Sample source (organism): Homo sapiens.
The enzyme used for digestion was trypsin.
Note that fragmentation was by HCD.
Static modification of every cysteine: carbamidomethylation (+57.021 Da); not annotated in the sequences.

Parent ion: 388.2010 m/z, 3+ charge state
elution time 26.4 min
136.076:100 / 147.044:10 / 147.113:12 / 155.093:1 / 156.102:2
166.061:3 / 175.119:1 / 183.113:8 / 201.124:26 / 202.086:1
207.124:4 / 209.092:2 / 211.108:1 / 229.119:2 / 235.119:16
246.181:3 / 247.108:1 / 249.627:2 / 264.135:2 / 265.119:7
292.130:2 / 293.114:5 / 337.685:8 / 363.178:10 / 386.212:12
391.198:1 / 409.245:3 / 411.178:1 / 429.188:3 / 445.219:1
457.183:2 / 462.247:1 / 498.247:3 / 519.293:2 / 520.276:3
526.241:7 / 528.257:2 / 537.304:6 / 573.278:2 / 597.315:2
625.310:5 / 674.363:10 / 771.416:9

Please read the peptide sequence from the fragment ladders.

In neutral form, the 3+ precursor at m/z 388.2010 has a mass of 1161.581 Da.

y series | from C-terminus | start H2O + H+ (19.018):
y1 147.113: +128.095 = K
y2 246.181: +99.068 = V
y3 409.245: +163.064 = Y
y4 537.304: +128.059 = Q
y5 674.363: +137.059 = H
y6 771.416: +97.053 = P
From the final y ion to the whole peptide (MH+): 391.17 = an unassigned stretch

Reading, N- to C-terminus: [391.17]PHQYVK (unresolved stretches are given as masses).

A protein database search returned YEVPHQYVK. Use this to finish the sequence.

YEV weighs 391.174, for the gap of 391.17.
Peptide mass: 1161.582 Da (calculated).

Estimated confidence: very strong
Matched peaks: y1 +K at 147.113, y2 +V at 246.181, y3 +Y at 409.245, y4 +Q at 537.304, y5 +H at 674.363, y5^2 at 337.685, y6 +P at 771.416, y6^2 at 386.212, b2 +YE at 293.114, y4-H2O at 519.293, y4-NH3 at 520.276, a2 at 265.119, int EV-CO at 201.124, int PH-CO at 207.124, int EV-H2O at 211.108, int EV at 229.119, int PH at 235.119, int QY-CO at 264.135, int QY at 292.130, int PHQ at 363.178, int QYV at 391.198, int HQY at 429.188, int VPHQ at 462.247, int PHQY at 526.241, int HQYV at 528.257, int PHQYV at 625.310, Imm-Y at 136.076